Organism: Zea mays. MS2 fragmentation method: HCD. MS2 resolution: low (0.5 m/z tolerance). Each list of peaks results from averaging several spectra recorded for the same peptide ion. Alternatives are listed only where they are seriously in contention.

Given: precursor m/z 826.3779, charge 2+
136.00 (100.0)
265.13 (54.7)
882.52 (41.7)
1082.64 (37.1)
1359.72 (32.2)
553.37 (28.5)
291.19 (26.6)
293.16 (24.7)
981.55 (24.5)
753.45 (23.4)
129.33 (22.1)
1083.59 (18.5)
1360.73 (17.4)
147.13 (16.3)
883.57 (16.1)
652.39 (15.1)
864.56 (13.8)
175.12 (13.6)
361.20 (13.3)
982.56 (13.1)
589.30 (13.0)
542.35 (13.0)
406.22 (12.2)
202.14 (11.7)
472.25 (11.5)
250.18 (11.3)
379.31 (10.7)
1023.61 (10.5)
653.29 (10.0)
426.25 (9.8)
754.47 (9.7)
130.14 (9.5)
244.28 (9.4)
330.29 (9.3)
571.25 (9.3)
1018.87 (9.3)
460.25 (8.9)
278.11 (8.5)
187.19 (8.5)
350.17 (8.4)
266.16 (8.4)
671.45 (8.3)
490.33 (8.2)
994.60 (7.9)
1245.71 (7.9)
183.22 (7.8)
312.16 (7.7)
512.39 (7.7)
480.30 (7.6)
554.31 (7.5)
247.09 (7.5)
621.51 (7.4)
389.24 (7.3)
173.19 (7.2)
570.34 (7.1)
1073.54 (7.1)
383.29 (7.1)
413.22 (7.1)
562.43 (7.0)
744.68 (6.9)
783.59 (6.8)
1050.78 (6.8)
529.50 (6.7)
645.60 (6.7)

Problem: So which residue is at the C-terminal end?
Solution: Lysine, i.e. K.

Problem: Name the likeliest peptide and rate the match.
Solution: YEGGYTVETVFDGSK 99%

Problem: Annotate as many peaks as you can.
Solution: 147.13 [y1+], 265.13 [a2+], 291.19 [y3+], 293.16 [b2+], 350.17 [b3+], 379.31 [a4+], 406.22 [y4+], 553.37 [y5+], 554.31 [y5+ M+1], 570.34 [b5+], 652.39 [y6+], 671.45 [b6+ or y13-H2O++], 753.45 [y7+], 754.47 [y7+ M+1], 864.56 [y8-H2O+], 882.52 [y8+], 883.57 [y8+ M+1], 981.55 [y9+], 982.56 [y9+ M+1], 1082.64 [y10+], 1083.59 [y10+ M+1], 1245.71 [y11+], 1359.72 [y13+], 1360.73 [y13+ M+1]

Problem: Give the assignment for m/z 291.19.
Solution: Assignment for m/z 291.19: y3+, i.e. the last 3 residues (GSK), charge 1+.

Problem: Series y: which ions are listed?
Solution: y1, y3, y4, y5, y6, y7, y8, y9, y10, y11 and y13.

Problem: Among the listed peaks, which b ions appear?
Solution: b2, b3 and b5.